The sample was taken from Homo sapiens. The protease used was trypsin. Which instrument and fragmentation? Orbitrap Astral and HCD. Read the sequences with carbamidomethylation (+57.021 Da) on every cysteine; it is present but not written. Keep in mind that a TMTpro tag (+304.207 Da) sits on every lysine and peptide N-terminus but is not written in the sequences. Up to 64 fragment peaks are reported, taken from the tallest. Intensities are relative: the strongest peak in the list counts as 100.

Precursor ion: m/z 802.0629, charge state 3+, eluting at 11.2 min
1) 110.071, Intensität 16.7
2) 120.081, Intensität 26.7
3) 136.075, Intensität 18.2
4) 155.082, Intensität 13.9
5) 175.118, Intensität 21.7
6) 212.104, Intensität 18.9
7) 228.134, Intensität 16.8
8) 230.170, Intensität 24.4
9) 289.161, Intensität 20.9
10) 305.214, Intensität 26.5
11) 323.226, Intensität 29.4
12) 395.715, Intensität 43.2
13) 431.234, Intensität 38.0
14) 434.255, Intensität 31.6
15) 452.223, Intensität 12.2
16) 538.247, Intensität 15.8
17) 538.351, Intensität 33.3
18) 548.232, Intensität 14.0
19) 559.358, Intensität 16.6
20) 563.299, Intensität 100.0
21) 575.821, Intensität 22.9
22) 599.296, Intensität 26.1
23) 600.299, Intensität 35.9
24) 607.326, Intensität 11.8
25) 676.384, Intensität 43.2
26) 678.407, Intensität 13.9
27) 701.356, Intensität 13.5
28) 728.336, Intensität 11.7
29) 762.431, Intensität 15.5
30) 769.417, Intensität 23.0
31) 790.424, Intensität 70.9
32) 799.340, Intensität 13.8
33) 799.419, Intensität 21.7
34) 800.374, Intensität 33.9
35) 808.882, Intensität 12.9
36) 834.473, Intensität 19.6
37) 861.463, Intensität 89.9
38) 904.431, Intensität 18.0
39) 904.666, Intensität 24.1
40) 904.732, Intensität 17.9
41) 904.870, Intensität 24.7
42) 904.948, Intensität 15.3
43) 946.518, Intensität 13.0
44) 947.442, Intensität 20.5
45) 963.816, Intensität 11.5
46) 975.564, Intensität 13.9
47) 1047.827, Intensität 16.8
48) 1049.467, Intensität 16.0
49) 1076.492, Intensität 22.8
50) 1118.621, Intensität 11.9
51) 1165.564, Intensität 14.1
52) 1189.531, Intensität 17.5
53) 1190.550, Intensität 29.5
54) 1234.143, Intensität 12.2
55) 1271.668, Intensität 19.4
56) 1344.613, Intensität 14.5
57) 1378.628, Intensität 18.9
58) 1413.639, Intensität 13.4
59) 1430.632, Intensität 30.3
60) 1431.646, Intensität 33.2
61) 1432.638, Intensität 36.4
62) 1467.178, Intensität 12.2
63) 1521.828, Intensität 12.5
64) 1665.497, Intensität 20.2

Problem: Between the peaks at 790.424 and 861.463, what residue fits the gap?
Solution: For a gap of 71.039, the match is alanine (A), with residue mass 71.037.

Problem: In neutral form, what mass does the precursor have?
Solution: 2403.167 Da, calculated as (m/z − 1.00728) × 3.

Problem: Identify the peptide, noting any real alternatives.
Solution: EELNAISGPNEFAEFYNR
Chance of being right: 0.99

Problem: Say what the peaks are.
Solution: imm(F) at 120.081; imm(Y) at 136.075; y1 at 175.118; y2 at 289.161; tag ion at 305.214; b1 at 434.255; y3 at 452.223; y8²⁺ at 538.247; b2 at 563.299; y4 at 599.296; b3 at 676.384; y5 at 728.336; a4 at 762.431; b4 at 790.424; b5 at 861.463; y9 at 1189.531; y12 at 1430.632; y12 M+1 at 1431.646; y12 M+2 at 1432.638

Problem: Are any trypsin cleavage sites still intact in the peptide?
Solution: Count: 0.

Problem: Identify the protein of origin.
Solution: Splicing factor 3A subunit 3 (SF3A3, Q12874), residues 70 to 87.

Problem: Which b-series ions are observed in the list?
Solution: b1, b2, b3, b4 and b5.